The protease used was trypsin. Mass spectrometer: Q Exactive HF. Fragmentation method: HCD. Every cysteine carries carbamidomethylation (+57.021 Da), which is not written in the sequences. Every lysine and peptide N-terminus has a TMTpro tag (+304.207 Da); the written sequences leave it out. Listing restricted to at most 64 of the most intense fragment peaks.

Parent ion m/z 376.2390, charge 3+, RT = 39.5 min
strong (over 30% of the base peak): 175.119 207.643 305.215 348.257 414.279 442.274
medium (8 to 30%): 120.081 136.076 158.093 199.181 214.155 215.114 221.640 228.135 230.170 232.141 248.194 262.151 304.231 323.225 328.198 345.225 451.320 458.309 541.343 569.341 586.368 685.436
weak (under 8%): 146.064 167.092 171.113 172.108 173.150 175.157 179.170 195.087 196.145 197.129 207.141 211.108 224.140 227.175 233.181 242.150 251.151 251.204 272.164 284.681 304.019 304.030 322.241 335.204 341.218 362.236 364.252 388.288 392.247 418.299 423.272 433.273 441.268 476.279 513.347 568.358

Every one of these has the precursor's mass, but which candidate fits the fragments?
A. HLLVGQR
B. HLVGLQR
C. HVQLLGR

Choice C (HVQLLGR).

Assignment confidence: high
Ions assigned:
305.215  cleaved tag
442.274  b1
175.119  y1
414.279  a1
458.309  y4
345.225  y3
158.093  y1-NH3
221.640  b1 2+
569.341  y5-NH3
215.114  y2-NH3
586.368  y5
232.141  y2
685.436  y6
328.198  y3-NH3
228.135  int. VQ
214.155  int. QL-CO
541.343  b2
199.181  int. LL-CO
335.204  b3 2+
341.218  int. VQL
242.150  int. QL
227.175  int. LL
513.347  a2
171.113  int. LG